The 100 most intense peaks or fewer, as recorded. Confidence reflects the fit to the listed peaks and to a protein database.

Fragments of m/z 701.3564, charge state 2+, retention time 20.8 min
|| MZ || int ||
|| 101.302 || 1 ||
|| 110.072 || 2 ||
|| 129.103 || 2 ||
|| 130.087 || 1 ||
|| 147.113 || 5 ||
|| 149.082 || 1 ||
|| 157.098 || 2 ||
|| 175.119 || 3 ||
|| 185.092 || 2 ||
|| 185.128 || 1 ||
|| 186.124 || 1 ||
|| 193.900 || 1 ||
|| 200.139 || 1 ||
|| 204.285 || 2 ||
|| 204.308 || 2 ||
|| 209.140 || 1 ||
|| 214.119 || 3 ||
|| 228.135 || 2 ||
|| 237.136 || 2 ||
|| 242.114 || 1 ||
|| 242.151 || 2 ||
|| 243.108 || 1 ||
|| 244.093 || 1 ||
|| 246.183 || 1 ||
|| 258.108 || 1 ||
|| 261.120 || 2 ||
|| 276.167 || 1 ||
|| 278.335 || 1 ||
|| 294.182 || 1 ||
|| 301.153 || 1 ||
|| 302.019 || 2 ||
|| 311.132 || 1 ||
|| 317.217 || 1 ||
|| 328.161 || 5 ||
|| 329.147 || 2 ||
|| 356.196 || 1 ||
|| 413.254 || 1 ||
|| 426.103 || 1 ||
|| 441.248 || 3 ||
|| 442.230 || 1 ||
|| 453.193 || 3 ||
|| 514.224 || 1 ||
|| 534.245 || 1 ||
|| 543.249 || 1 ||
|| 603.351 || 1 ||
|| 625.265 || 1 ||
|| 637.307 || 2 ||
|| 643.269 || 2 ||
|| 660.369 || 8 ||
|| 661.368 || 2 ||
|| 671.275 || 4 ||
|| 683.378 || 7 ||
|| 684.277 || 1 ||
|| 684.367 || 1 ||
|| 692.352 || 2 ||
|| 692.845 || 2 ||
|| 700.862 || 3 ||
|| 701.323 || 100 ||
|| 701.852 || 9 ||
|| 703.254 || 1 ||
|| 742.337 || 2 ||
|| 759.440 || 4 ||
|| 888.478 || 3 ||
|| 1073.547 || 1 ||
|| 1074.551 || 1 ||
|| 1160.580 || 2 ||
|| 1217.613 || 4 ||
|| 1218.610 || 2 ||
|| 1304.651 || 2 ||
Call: PSGSGQEVGGQTAVK, high, 99%
Modified residues: none; Theoretical neutral mass: 1400.6896 Da; Bonds covered: 11 of 14; Protein: Xin actin-binding repeat-containing protein 1 (XIRP1, Q702N8); Residues whose order the peaks leave open: G5-Q6, G10-T12
Peak labels: y1-H2O = 129.103, y1-NH3 = 130.087, y1 = 147.113, a2 = 157.098, b2 = 185.092, a3 = 214.119, b3 = 242.114, internal GGQ = 243.108, y2 = 246.183, internal QE = 258.108, a4 = 301.153, b4-H2O = 311.132, y3 = 317.217, b4 = 329.147, b6 = 514.224, y6 = 603.351, b7-H2O = 625.265, b7 = 643.269, y7 = 660.369, y7 M+1 = 661.368, precursor-H2O^2 = 692.352, precursor-NH3^2 = 692.845, b8 = 742.337, y8 = 759.440, y9 = 888.478, y11 = 1073.547, y11 M+1 = 1074.551, y12 = 1160.580, y13 = 1217.613, y13 M+1 = 1218.610, y14 = 1304.651

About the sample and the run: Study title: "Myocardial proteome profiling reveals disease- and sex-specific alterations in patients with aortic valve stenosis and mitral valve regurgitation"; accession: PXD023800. Origin (species): Homo sapiens. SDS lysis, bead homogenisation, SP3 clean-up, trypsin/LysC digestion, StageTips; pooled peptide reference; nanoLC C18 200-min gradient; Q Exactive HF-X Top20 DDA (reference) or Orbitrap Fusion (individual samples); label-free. Sample conditions: run type: pooled QC; method: Q Exactive HF-X, label-free data-dependent acquisition, unfractionated. Enzyme used for proteolysis: trypsin. Fragmentation was done with HCD.